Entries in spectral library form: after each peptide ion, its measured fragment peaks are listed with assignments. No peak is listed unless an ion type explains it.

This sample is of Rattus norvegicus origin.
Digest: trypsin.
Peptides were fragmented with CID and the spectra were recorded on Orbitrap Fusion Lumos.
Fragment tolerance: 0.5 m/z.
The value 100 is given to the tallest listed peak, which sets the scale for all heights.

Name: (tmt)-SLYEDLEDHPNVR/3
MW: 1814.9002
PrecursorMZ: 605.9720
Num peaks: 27
311.8 25 y5²⁺
369.3 13 y6²⁺
424.8 6 y7-H2O²⁺
430.3 8 b2
485.3 100 y4
486.2 26 y4 M+1
490.3 44 y8²⁺
548.0 19 y9²⁺
593.3 10 b3
600.2 57 precursor-H2O³⁺
622.3 25 y5
623.3 9 y5 M+1
666.5 40 b9²⁺
722.4 14 b4
723.4 7 b4 M+1
737.3 16 y6
738.3 6 y6 M+1
821.6 18 b12²⁺
837.4 73 b5
838.4 27 b5 M+1
866.4 10 y7
867.4 6 y7 M+1
950.5 12 b6
1079.5 14 b7
1080.5 7 b7 M+1
1194.6 31 b8
1195.6 18 b8 M+1
ID confidence: 99%